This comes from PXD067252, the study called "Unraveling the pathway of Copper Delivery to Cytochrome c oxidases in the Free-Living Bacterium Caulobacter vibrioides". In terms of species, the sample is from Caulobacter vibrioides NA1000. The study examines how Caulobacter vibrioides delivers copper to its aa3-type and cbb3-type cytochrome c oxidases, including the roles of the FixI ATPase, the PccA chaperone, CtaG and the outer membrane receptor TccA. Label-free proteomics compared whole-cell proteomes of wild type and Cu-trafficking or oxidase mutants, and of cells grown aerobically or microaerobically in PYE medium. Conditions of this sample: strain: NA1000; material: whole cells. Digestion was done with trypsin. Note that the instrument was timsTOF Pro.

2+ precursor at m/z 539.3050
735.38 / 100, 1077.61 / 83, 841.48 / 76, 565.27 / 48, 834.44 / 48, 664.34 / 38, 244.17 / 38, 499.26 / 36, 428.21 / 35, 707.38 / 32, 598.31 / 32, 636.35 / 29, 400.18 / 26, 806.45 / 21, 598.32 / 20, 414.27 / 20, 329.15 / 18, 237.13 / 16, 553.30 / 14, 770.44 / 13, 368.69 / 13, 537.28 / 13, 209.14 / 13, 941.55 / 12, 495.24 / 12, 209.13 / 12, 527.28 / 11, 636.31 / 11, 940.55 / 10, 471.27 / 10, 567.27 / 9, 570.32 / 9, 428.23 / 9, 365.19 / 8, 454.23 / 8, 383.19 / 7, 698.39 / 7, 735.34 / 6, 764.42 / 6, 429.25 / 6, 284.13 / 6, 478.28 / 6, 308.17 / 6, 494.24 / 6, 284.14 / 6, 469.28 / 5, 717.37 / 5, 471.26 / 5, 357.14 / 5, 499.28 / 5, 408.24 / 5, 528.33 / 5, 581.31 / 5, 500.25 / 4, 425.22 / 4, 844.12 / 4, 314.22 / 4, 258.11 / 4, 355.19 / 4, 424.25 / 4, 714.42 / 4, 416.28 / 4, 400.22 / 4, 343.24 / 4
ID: HVAGEAVAVPK
Match probability: 99%
PTMs: none
Chemical formula: C48H80N14O14
Monoisotopic mass: 1076.5978 Da
Error: -2.2 ppm
Bond coverage: 9 of 10
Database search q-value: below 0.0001
Protein: Chromosome partition protein Smc (smc, B8GZ28)
Location: 912-922
Taxon: Caulobacter vibrioides
Order taken from the database: P10-K11
Peak annotations:
735.38 / 100 b8, 1077.61 / 83 prec, 841.48 / 76 y9, 565.27 / 48 b6, 834.44 / 48 b9, 664.34 / 38 b7, 244.17 / 38 y2, 499.26 / 36 ?, 428.21 / 35 ?, 707.38 / 32 a8, 598.31 / 32 ?, 636.35 / 29 ?, 400.18 / 26 ?, 806.45 / 21 a9, 598.32 / 20 ?, 414.27 / 20 y4, 329.15 / 18 internal AGEA, 237.13 / 16 b2, 553.30 / 14 ?, 770.44 / 13 y8, 368.69 / 13 ?, 537.28 / 13 a6, 209.14 / 13 a2, 941.55 / 12 ?, 495.24 / 12 ?, 209.13 / 12 ?, 527.28 / 11 ?, 636.31 / 11 ?, 940.55 / 10 y10, 471.27 / 10 ?, 567.27 / 9 ?, 570.32 / 9 ?, 428.23 / 9 ?, 365.19 / 8 b4, 454.23 / 8 ?, 383.19 / 7 ?, 698.39 / 7 ?, 735.34 / 6 ?, 764.42 / 6 ?, 429.25 / 6 ?, 284.13 / 6 ?, 478.28 / 6 ?, 308.17 / 6 b3, 494.24 / 6 b5, 284.14 / 6 ?, 469.28 / 5 ?, 717.37 / 5 b8-H2O, 471.26 / 5 ?, 357.14 / 5 ?, 499.28 / 5 ?, 408.24 / 5 ?, 528.33 / 5 ?, 581.31 / 5 ?, 500.25 / 4 ?, 425.22 / 4 ?, 844.12 / 4 ?, 314.22 / 4 ?, 258.11 / 4 internal AGE, 355.19 / 4 ?, 424.25 / 4 ?, 714.42 / 4 ?, 416.28 / 4 ?, 400.22 / 4 ?, 343.24 / 4 y3